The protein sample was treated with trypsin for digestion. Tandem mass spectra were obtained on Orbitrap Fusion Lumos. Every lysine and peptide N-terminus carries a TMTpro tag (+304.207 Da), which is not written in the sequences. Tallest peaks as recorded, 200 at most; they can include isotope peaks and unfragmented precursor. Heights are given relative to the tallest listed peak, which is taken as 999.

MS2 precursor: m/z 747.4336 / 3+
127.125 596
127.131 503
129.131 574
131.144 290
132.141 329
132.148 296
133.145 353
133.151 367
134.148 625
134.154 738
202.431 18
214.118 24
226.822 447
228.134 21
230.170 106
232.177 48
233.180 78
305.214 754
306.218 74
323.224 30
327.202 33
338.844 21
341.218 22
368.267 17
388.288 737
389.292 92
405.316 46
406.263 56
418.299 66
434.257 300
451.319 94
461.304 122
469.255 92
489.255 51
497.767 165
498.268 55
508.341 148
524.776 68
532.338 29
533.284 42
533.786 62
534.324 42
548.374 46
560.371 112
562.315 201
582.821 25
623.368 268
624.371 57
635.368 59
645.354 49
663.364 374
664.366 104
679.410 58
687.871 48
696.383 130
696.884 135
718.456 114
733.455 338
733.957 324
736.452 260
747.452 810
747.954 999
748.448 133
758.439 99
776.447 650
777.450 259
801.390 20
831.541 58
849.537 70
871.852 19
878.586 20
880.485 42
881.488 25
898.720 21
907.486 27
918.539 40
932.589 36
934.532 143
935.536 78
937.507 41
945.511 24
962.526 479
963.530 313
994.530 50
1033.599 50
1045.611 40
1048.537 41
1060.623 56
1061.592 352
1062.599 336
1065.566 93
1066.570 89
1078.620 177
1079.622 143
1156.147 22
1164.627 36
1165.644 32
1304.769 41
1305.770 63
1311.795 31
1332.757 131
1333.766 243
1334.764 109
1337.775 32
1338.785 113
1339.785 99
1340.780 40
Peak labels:
m/z 127.125: tag reporter
m/z 127.131: tag reporter
m/z 129.131: tag reporter
m/z 131.144: tag reporter
m/z 132.141: tag reporter
m/z 132.148: tag reporter
m/z 133.145: tag reporter
m/z 133.151: tag reporter
m/z 134.148: tag reporter
m/z 134.154: tag reporter
m/z 305.214: intact tag
m/z 306.218: intact tag M+1
m/z 418.299: b1
m/z 451.319: y1
m/z 508.341: y2
m/z 532.338: b2
m/z 623.368: y3
m/z 624.371: y3 M+1
m/z 679.410: b3
m/z 736.452: y4
m/z 849.537: y5
m/z 880.485: b5
m/z 881.488: b5 M+1
m/z 937.507: b6
m/z 994.530: b7
m/z 1048.537: b8-NH3
m/z 1065.566: b8
m/z 1066.570: b8 M+1
m/z 1164.627: b9
Possible identities: {"INFSNGGAVNLILN(+0.98)GK": "good, 90%"}
PTMs: deamidation on N14
Molecular formula: C88[13C]14H168N22[15N]4O29
Monoisotopic mass: 2239.2822 Da
Precursor error: -1.4 ppm
Bond coverage: 13 of 15
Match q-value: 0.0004
Source protein: Transcriptional regulator (Bd3830, Q6MGU1)
Residues: 343-358
Taxon: Bdellovibrio bacteriovorus
Order taken from the database: S4-N5, N10-L11